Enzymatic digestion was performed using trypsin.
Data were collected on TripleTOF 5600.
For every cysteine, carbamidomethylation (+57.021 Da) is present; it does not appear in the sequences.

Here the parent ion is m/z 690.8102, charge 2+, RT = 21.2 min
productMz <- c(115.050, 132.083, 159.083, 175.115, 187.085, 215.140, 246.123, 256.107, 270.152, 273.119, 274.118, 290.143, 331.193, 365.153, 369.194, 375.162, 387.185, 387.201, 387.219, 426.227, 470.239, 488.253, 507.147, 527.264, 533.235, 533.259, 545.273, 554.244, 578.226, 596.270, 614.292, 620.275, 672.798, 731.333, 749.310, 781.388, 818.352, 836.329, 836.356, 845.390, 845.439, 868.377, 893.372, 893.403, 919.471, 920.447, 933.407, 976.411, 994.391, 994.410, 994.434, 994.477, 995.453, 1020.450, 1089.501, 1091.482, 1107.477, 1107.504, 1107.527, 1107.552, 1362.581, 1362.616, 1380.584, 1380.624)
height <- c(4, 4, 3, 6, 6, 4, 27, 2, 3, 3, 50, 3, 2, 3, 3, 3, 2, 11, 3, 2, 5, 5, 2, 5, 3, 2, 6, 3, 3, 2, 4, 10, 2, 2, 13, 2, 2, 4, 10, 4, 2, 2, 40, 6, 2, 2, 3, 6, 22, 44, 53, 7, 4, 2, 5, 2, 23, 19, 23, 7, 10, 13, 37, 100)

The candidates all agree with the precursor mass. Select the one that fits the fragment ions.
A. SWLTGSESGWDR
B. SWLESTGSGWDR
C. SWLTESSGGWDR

Final answer: A, SWLTGSESGWDR. Matched b and y ions: 16 for A, 10 for B and 11 for C.

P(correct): 0.99
Labelled peaks: 175.115 (y1), 215.140 (internal LT), 246.123 (a2), 256.107 (b2-H2O), 273.119 (y2-NH3), 274.118 (b2), 290.143 (y2), 369.194 (b3-H2O), 375.162 (y6^2), 387.201 (b3), 470.239 (b4-H2O), 488.253 (b4), 527.264 (b5-H2O), 533.235 (y4), 545.273 (b5), 554.244 (y10^2), 614.292 (b6-H2O), 620.275 (y5), 731.333 (y6-H2O), 749.310 (y6), 818.352 (y7-H2O), 836.356 (y7), 893.372 (y8), 976.411 (y9-H2O), 994.434 (y9), 995.453 (y9 iso1), 1089.501 (y10-H2O), 1091.482 (b10), 1107.504 (y10), 1380.624 (parent)